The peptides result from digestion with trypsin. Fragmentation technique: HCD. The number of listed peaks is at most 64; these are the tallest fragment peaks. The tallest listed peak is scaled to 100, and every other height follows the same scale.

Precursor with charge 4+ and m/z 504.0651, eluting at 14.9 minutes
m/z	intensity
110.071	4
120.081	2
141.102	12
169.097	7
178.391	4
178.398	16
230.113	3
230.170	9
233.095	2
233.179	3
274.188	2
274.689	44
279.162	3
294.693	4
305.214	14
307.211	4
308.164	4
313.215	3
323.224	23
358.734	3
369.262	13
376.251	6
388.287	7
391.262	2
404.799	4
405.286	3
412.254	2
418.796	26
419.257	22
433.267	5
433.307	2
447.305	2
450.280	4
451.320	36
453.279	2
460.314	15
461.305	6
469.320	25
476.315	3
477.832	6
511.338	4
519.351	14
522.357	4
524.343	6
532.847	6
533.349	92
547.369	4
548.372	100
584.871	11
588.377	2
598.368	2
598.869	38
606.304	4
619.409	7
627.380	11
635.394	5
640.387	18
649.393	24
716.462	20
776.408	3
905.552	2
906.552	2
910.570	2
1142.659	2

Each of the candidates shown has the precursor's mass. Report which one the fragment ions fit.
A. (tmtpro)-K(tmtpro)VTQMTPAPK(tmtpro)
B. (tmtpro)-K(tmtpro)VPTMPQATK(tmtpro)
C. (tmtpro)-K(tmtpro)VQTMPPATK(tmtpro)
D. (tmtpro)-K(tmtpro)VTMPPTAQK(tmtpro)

(tmtpro)-K(tmtpro)VTQMTPAPK(tmtpro), listed as A. The matched b and y ions number 12 for A, 3 for B, 5 for C and 4 for D.

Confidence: 99%
Peak annotations: 141.102 (int(PA-CO)), 169.097 (int(PA)), 230.113 (int(TQ)), 233.095 (int(MT)), 274.689 (y2++), 305.214 (cleaved tag), 358.734 (y4++), 369.262 (b1++), 418.796 (b2++), 433.307 (y1-H2O), 451.320 (y1), 460.314 (b3-H2O++), 469.320 (b3++), 524.343 (b4-H2O++), 533.349 (b4++), 548.372 (y2), 598.869 (b5++), 619.409 (y3), 640.387 (b6-H2O++), 649.393 (b6++), 716.462 (y4)